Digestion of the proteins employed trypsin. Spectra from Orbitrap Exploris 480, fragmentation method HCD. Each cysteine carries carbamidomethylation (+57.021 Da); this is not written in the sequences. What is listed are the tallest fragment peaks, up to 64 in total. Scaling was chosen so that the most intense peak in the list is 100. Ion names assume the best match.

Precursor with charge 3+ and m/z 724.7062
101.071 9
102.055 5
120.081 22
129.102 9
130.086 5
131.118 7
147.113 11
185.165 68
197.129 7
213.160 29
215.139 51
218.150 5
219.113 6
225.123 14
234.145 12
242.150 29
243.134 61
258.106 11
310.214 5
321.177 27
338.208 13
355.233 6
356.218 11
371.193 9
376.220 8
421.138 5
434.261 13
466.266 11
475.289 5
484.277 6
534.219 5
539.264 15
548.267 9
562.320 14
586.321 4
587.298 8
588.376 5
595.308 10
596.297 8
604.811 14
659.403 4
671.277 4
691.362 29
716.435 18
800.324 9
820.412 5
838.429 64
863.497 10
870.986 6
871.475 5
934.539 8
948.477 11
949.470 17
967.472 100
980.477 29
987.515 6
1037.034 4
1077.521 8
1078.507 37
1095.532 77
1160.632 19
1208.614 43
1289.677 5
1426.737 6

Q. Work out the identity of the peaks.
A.
147.113,y1
218.150,y2
376.220,y4
475.289,y5
588.376,y6
659.403,y7
716.435,y8
863.497,y9
934.539,y10
1160.632,y12
1289.677,y13
1426.737,y14
980.477,y19++
213.160,b2
129.102,y1-H2O
130.086,y1-NH3
948.477,y19-CH4SO++
185.165,a2
242.150,GAL internal
421.138,SDM(ox)A internal
102.055,imm E
120.081,imm F

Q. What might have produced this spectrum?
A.
1. VLSDM(ox)AIHEPEAFGALVSAAK, 99%

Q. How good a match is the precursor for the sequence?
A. The m/z should be 724.7050 in theory, so the error is +1.6 ppm.

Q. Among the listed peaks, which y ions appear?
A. y1, y2, y4, y5, y6, y7, y8, y9, y10, y12, y13, y14 and y19.

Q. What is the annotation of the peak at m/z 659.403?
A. m/z 659.403 is assigned as y7, that is, the last 7 residues (ALVSAAK), charge 1+.

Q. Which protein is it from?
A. Large ribosomal subunit protein bL20 (rplT, Q1MMP4, Rhizobium johnstonii), residues 94 to 114; number of other genes with the same peptide: 1.